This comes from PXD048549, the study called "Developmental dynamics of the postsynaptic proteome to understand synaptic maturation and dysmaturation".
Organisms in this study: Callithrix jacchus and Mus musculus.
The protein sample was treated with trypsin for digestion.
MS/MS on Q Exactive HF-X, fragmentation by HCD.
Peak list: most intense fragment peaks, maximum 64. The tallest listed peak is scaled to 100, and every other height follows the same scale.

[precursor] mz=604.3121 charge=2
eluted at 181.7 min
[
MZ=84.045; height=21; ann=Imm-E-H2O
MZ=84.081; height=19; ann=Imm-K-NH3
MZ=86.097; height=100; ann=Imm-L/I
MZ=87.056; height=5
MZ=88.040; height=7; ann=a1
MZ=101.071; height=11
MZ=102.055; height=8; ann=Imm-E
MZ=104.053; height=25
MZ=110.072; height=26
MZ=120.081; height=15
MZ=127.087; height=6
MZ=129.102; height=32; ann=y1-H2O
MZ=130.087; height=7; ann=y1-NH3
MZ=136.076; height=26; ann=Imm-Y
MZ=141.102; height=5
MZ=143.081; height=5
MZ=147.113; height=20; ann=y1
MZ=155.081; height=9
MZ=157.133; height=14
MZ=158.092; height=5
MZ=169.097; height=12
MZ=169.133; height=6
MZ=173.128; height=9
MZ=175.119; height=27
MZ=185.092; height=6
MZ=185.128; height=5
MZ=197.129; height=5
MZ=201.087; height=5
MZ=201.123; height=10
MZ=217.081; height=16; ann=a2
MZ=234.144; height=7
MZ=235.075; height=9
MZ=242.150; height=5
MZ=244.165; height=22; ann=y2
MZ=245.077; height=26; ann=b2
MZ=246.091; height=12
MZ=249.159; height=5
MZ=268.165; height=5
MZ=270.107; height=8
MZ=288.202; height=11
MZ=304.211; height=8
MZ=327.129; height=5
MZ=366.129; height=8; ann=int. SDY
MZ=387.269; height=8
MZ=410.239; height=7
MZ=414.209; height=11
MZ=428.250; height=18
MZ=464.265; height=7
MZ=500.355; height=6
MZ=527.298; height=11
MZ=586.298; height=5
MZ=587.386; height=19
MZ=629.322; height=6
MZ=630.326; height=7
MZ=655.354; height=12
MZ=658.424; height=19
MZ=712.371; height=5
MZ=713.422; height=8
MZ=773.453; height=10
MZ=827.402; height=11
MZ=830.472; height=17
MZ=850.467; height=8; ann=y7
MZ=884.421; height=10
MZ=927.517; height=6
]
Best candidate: DELSDYLKPK
Match probability: 90%
Calculated mass: 1206.6132 Da
Matched intensity: 40%
Bonds covered: 4 of 9
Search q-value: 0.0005
Observed mass: 1206.610 Da
Residues the ladder does not order: D1-E2, S4-K8